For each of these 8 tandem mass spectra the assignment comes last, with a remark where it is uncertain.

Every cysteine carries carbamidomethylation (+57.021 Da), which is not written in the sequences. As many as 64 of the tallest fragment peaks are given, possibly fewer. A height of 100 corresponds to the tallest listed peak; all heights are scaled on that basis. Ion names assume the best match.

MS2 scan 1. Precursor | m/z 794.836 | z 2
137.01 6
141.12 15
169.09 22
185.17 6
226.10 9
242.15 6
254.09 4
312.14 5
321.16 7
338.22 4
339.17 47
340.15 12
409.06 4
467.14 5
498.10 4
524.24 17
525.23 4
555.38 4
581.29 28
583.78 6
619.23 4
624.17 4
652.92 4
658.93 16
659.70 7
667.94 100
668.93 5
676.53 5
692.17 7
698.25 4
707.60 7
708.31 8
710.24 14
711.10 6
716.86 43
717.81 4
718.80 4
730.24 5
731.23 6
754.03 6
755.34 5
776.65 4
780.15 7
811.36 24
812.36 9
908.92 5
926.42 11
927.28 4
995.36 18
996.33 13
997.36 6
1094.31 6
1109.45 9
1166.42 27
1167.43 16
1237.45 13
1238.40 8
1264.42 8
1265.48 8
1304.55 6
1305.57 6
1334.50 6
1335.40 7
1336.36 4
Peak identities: 667.94 -> y(14)-98^2, 339.17 -> y(3), 716.86 -> y(14)^2, 581.29 -> y(6), 1166.42 -> y(12)-98, 811.36 -> y(8), 995.36 -> y(10)-98, 524.24 -> y(5), 1167.43 -> y(12)-98 iso1, 710.24 -> y(7), 996.33 -> y(10)-98 iso1, 1237.45 -> y(13)-98, 926.42 -> y(9), 1109.45 -> y(11)-98, 226.10 -> a(3), 812.36 -> y(8) iso1, 1238.40 -> y(13)-98 iso1, 1264.42 -> y(12), 1265.48 -> y(12) iso1, 1335.40 -> y(13), 321.16 -> y(3)-18, 185.17 -> y(1), 583.78 -> y(12)-98^2, 242.15 -> y(2), 1334.50 -> y(14)-98, 711.10 -> y(7) iso1, 467.14 -> y(4), 254.09 -> b(3), 619.23 -> y(13)-98^2, 525.23 -> y(5) iso1, 927.28 -> y(9) iso1, 555.38 -> y(11)-98^2, 1336.36 -> y(13) iso1
Assignment: GVPAGNS(ph)DTEGGQPGR(+10)
Probability correct: 99%
Residues the ladder does not order: G1-V2, G5-S7

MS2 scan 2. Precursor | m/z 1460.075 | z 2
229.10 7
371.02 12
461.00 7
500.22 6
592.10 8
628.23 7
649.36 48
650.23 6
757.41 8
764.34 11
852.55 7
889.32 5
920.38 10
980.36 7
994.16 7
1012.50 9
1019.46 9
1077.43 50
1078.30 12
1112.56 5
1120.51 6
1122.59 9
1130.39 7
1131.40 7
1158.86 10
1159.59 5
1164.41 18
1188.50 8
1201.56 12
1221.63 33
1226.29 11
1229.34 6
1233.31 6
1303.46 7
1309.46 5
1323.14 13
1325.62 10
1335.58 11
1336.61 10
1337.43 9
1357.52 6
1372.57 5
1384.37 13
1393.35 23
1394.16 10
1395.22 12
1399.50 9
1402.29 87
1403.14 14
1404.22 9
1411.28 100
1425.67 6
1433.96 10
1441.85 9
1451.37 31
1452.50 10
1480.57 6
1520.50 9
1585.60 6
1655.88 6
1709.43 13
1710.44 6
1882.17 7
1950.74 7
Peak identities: 1411.28 -> parent-98^2, 1077.43 -> y(10), 649.36 -> y(6), 1221.63 -> y(12), 1164.41 -> y(11), 1709.43 -> y(16), 371.02 -> b(3), 1226.29 -> y(24)-98^2, 764.34 -> y(7), 757.41 -> b(6), 592.10 -> y(5), 980.36 -> y(9), 461.00 -> y(4), 628.23 -> b(5), 229.10 -> y(2)-17, 1950.74 -> y(19)-98, 1710.44 -> y(16) iso1, 650.23 -> y(6) iso1, 1112.56 -> b(11)-98
Assignment: EKLQEEGGGS(ph)DEEETGSPSEDGMQSAR
Probability correct: 80%
Not ruled out: EKLQEEGGGSDEEET(ph)GSPSEDGMQSAR [15%]

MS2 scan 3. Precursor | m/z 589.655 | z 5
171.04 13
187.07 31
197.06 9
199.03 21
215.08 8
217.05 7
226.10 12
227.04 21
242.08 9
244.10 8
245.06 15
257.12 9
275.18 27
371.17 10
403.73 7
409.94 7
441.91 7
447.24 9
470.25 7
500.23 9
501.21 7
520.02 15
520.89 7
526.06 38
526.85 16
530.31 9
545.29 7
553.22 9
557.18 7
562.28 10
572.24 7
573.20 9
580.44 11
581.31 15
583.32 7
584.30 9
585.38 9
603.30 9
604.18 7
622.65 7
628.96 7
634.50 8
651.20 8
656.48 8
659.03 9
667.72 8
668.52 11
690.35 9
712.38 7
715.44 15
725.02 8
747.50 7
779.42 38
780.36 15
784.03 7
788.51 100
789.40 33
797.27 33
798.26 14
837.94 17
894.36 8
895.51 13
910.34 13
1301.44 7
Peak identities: 788.51 -> y(14)-98^2, 526.06 -> y(14)-98^3, 275.18 -> y(2), 199.03 -> b(2)-18, 910.34 -> b(8)-18 or y(23)^3, 895.51 -> y(16)-98^2, 562.28 -> y(5), 447.24 -> y(4), 603.30 -> y(10)^2, 690.35 -> y(6), 257.12 -> y(2)-18, 409.94 -> y(7)^2, 572.24 -> b(5)-17, 217.05 -> b(2), 545.29 -> y(5)-17
Assignment: ESEDKPEIEDVGS(ph)DEEEEKKDGDKK
Probability correct: 95%
Residues the ladder does not order: E1-S2, E3-E15, G22-D23

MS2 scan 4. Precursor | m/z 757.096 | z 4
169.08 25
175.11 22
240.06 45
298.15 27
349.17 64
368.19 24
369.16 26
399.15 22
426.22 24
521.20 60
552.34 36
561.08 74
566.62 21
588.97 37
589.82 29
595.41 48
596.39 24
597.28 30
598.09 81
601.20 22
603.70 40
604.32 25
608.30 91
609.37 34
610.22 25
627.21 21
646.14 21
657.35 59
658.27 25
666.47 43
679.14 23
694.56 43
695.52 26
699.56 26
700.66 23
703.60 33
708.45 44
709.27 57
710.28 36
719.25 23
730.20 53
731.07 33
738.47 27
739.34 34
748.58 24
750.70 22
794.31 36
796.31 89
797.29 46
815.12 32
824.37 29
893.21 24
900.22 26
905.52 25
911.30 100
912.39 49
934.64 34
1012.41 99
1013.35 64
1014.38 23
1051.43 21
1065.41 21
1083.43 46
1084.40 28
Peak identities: none made
Assignment: no peptide assigned

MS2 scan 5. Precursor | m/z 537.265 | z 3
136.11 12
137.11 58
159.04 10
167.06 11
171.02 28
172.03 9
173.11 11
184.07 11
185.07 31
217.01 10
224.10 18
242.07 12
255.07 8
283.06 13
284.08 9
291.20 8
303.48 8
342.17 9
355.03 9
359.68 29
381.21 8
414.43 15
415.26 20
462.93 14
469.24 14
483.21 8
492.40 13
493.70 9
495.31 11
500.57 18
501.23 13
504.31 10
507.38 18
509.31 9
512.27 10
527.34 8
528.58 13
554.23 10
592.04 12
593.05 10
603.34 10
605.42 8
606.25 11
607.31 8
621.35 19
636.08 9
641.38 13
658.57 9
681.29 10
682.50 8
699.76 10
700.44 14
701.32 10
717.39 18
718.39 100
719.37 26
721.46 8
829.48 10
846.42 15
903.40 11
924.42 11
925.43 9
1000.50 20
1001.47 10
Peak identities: 718.39 -> y(6), 185.07 -> y(1), 359.68 -> y(6)^2, 171.02 -> b(2), 719.37 -> y(6) iso1, 1000.50 -> y(9), 621.35 -> y(5), 224.10 -> b(3)-18, 507.38 -> y(4), 846.42 -> y(7), 641.38 -> y(11)^2, 501.23 -> y(9)^2, 242.07 -> b(3), 903.40 -> y(8), 167.06 -> y(1)-18, 495.31 -> b(10)^2, 1001.47 -> y(9) iso1, 603.34 -> y(5)-18, 512.27 -> b(6)-98
Assignment: LGASNS(ph)PGQPNSVK(+8)R(+10)
Probability correct: 95%
Residues the ladder does not order: L1-G2, N5-S6, S12-K14

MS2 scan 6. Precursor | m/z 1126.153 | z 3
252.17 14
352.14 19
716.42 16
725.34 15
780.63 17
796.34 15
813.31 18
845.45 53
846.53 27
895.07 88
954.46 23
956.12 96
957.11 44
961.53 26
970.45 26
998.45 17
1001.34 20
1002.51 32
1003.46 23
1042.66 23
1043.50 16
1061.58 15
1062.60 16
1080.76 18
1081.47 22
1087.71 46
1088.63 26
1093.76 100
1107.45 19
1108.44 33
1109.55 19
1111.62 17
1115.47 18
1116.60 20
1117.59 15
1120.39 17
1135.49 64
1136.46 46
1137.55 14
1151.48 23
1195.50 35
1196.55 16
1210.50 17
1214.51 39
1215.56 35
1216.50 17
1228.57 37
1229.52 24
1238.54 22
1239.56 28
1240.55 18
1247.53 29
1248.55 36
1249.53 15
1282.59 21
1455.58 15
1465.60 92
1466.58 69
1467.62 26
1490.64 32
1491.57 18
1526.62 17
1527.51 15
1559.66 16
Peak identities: none made
Assignment: no confident match

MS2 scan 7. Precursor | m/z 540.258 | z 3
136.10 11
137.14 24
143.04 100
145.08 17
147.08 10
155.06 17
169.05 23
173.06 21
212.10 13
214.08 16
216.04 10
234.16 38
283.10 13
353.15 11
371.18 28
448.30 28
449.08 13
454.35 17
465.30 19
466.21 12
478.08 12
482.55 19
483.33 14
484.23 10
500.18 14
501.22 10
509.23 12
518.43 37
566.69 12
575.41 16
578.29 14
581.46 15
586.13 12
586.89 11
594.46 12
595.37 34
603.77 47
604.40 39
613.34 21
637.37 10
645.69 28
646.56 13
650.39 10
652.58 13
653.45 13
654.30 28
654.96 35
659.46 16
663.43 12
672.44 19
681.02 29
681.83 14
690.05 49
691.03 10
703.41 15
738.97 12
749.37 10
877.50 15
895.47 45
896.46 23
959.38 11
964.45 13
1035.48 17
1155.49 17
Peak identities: 143.04 -> b(2), 690.05 -> y(14)-98^2, 603.77 -> y(12)-98^2, 895.47 -> y(8), 234.16 -> y(2), 518.43 -> y(10)-98^2, 654.30 -> y(13)-98^2, 371.18 -> y(3), 448.30 -> y(8)^2, 896.46 -> y(8) iso1, 613.34 -> y(5), 214.08 -> b(3), 575.41 -> y(11)-98^2, 877.50 -> y(8)-18, 703.41 -> y(13)^2, 500.18 -> y(4), 964.45 -> y(9)-98, 738.97 -> y(14)^2, 353.15 -> y(3)-18, 147.08 -> y(1)
Assignment: AAATGNAS(ph)PGKLEHSK
Probability correct: 99%
Residues the ladder does not order: T4-S8, P9-K11

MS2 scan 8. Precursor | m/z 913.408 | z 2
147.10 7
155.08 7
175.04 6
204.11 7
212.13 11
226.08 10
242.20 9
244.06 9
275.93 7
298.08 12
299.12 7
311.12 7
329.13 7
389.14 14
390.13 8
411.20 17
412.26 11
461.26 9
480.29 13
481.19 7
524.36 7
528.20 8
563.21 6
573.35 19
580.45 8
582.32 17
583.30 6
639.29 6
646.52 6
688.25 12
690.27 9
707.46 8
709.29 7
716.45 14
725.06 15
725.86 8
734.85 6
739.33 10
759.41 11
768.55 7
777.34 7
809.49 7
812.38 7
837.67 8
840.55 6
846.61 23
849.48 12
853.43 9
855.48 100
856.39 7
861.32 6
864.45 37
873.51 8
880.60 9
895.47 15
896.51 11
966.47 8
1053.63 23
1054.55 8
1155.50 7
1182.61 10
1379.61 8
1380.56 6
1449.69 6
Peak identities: 864.45 -> parent-98^2, 1053.63 -> y(9), 573.35 -> y(5), 739.33 -> y(6) or y(12)^2, 1182.61 -> y(10), 853.43 -> y(7), 244.06 -> b(3)-18, 690.27 -> y(12)-98^2, 242.20 -> y(2), 1379.61 -> y(12)-98, 966.47 -> y(8), 1054.55 -> y(9) iso1, 155.08 -> y(1), 1155.50 -> b(11)-98, 147.10 -> a(2), 329.13 -> y(3), 311.12 -> y(3)-18, 777.34 -> y(14)-98^2, 175.04 -> b(2), 1380.56 -> y(12)-98 iso1
Assignment: SSSSS(ph)QESLNR(+10)PFSSK(+8)
Probability correct: 40%
Not ruled out: SSSS(ph)SQESLNR(+10)PFSSK(+8) [35%]; SSS(ph)SSQESLNR(+10)PFSSK(+8) [20%]

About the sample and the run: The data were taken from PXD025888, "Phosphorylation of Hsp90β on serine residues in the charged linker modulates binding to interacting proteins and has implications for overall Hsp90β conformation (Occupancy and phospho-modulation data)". Source species: Homo sapiens. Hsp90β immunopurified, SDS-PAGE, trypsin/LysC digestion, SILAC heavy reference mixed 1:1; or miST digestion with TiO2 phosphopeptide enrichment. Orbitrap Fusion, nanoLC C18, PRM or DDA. The instrument used was Orbitrap Fusion. Fragment m/z values are accurate only to about 0.5.